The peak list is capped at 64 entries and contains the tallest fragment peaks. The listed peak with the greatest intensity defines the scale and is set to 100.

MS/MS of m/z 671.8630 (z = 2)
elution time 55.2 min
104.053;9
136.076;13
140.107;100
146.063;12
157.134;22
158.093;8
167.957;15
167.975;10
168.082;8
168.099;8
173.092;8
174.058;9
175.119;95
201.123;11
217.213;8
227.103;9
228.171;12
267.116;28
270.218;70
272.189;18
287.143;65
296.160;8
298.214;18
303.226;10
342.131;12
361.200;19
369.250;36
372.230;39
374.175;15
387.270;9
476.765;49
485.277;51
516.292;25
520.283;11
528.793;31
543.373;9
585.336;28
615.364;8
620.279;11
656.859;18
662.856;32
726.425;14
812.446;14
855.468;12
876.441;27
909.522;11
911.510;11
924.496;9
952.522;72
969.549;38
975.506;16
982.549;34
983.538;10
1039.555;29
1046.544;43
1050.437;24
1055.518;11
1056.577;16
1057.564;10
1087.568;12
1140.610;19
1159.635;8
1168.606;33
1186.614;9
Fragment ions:
y1 +R 175.119
y3 +VL 387.270
y4 +R 543.373
y6²⁺ +AE 372.230
y8 +PE 969.549
y8²⁺ 485.277
y9 +S 1056.577
y9²⁺ 528.793
y10²⁺ +L 585.336
b1 +[+42.0106]-M 174.058
b2 +L 287.143
b3 +S 374.175
b9 1055.518
b10 +L 1168.606
y1-NH3 158.093
y6-NH3 726.425
y7-NH3 855.468
y8-NH3 952.522
y8-NH3²⁺ 476.765
y9-NH3 1039.555
y9-NH3²⁺ 520.283
a1 146.063
a10 1140.610
p-H2O²⁺ 662.856
int(LS) 201.123
int(PE) 227.103
imm. M 104.053
Peptide call: [+42.0106]-MLSPEAERVLR (confidence 99%)
Mods: acetylation on the N-terminus; Formula: C57H99N17O18S; Intensity explained: 50%; Order taken from the database: P4-E5, A6-E7

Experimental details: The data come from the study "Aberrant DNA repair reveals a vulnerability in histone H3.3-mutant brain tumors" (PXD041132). Sample from Homo sapiens. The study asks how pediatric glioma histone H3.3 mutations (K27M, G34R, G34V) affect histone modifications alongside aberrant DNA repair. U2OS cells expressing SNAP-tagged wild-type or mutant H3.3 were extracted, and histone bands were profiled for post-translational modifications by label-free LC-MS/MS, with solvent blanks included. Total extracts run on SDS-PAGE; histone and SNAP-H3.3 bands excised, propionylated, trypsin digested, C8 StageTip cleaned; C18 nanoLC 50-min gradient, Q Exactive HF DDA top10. Sample details: strain: U2OS; material: cells (histone gel bands from total extract). The protein sample was treated with trypsin for digestion. For these measurements the instrument was Q Exactive HF and fragmentation was done by HCD.